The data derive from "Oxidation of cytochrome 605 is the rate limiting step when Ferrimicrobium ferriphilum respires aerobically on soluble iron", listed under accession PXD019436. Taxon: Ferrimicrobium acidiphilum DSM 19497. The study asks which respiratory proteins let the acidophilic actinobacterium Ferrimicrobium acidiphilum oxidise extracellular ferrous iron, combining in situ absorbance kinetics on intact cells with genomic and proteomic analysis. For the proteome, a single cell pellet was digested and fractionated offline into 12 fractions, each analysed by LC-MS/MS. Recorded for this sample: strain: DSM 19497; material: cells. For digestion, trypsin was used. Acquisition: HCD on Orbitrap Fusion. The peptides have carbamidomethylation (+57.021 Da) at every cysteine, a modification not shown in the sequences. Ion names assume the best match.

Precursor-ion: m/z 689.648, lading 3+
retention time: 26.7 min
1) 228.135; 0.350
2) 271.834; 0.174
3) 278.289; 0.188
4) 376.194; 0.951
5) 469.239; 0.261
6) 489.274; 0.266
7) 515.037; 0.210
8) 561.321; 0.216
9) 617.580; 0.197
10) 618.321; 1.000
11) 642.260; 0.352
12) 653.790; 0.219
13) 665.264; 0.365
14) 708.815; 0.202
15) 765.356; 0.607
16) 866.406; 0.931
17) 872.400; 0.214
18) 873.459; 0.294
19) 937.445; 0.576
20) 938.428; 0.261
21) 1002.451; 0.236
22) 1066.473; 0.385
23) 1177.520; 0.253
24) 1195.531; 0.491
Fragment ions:
mz,ion
376.194,y3
489.274,y4
618.321,y5
765.356,y6
866.406,y7
937.445,y8
1066.473,y9
1195.531,y10
228.135,b2
872.400,b8
1177.520,y10-H2O
653.790,y11-NH3²⁺
469.239,b5-H2O
Match: INSATEQQEEATM(ox)EISNR
Assignment confidence: 0.99
Matched intensity: 71% | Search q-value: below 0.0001 | Species: Ferrimicrobium acidiphilum | Measured neutral mass: 2065.922 Da | Stretches of unproven order: I1-N2, S3-Q8, S16-R18